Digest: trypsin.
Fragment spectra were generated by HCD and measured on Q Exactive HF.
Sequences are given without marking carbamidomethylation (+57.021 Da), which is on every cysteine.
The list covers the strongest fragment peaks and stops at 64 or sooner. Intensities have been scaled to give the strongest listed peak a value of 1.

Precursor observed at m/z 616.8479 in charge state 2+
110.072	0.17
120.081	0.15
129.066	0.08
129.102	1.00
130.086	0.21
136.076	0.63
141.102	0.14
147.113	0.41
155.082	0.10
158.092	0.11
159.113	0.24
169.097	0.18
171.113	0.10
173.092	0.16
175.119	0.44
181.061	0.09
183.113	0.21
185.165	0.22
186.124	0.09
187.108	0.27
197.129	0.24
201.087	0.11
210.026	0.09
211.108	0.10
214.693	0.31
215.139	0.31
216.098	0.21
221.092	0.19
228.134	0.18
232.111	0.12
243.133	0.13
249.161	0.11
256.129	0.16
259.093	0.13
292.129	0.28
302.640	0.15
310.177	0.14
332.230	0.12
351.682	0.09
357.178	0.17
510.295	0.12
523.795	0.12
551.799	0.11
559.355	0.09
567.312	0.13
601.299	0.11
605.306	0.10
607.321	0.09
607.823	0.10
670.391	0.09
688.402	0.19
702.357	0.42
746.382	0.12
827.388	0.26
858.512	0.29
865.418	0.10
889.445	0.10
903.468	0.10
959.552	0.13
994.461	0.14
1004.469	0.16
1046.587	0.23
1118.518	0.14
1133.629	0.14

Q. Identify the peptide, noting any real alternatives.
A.
- VSSTGIENIGKK | 99%

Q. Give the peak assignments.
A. y1-18 = 129.102; y1-17 = 130.086; y1 = 147.113; a2 = 159.113; b2-18 = 169.097; b2 = 187.108; b3-18 = 256.129; y3 = 332.230; b4-18 = 357.178; y10^2 = 523.795; y5 = 559.355; y11^2 = 567.312; y6-18 = 670.391; y6 = 688.402; y8 = 858.512; y9 = 959.552; y10 = 1046.587; y11 = 1133.629

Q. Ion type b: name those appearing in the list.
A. b2.

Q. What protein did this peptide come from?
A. Ribulose bisphosphate carboxylase/oxygenase activase, chloroplastic (LOC100836073, I1IJ15), residues 352 to 363.